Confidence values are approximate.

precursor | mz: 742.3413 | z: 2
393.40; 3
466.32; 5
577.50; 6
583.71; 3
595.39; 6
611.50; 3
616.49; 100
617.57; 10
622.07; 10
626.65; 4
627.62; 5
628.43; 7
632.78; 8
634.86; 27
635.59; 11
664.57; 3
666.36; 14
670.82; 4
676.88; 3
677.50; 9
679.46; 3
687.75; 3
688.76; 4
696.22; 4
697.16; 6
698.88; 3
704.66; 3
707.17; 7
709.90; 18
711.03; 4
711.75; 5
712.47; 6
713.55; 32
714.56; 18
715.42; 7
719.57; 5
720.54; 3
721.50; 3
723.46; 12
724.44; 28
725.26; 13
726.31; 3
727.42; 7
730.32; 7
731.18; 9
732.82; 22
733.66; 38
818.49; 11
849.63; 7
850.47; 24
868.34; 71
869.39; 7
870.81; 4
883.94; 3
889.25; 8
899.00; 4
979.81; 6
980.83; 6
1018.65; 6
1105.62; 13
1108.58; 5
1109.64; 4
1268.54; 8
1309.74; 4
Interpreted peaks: 466.32 b4, 595.39 b5, 616.49 y6, 617.57 y6+i, 622.07 y12^2, 666.36 b6, 731.18 y7, 733.66 precursor-H2O^2, 818.49 y8, 850.47 b8-H2O, 868.34 b8, 869.39 b8+i, 889.25 y9, 1018.65 y10, 1105.62 y11, 1309.74 b13
Assignment: [+42.0106]-AQHSEASDPGSSLR, near certain
PTMs: acetylation on the N-terminus
Molecular formula: C59H94N20O25
Matched intensity: 47%
Backbone bonds with an ion: 8 of 13
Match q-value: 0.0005
Protein match: Uncharacterized protein (Tb05.27M3.300, Q57Z69)
Species: Trypanosoma brucei
Measured neutral mass: 1482.668 Da
Order not fixed by the main ion series: A1-Q2, P9-L13

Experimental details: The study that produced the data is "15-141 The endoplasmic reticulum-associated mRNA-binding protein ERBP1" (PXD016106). In terms of species, the sample is from Trypanosoma brucei. Proteolytic enzyme: trypsin. Fragmentation was carried out by CID, with LTQ Orbitrap as the instrument. Fragment m/z values are accurate only to about 0.5.